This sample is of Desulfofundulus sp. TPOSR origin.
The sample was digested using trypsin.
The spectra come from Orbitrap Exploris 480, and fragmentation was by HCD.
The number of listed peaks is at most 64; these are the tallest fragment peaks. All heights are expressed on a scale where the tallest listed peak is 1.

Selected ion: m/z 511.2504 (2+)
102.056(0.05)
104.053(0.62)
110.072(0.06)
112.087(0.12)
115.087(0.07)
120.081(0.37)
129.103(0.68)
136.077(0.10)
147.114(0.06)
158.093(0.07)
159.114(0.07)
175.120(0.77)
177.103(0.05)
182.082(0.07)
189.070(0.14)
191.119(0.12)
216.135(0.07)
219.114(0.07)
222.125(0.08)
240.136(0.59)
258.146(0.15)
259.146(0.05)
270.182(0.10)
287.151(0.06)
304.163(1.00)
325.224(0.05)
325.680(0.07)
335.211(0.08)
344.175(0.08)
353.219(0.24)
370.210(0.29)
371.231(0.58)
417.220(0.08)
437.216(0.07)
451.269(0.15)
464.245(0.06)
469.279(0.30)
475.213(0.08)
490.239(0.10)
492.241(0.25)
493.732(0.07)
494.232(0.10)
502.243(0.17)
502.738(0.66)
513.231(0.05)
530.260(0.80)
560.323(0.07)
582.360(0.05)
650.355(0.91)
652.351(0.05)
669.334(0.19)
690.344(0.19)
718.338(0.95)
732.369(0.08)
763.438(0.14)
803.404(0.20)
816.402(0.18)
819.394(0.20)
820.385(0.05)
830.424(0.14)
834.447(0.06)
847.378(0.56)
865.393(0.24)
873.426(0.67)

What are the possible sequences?
MGFRPEER (90%)

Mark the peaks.
175.120 = y1, 304.163 = y2, 530.260 = y4, 417.220 = y6^2, 189.070 = b2, 492.241 = b4, 718.338 = b6, 847.378 = b7, 158.093 = y1-17, 513.231 = y4-17, 669.334 = y5-17, 816.402 = y6-17, 873.426 = y7-17, 437.216 = y7-17^2, 475.213 = b4-17, 464.245 = a4, 690.344 = a6, 502.243 = prec-18^2, 502.738 = prec-17^2, 102.056 = immonium E, 104.053 = immonium M, 112.087 = immonium R-17, 120.081 = immonium F

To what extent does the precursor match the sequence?
Calculation gives m/z 511.2478, hence an error of +5.0 ppm.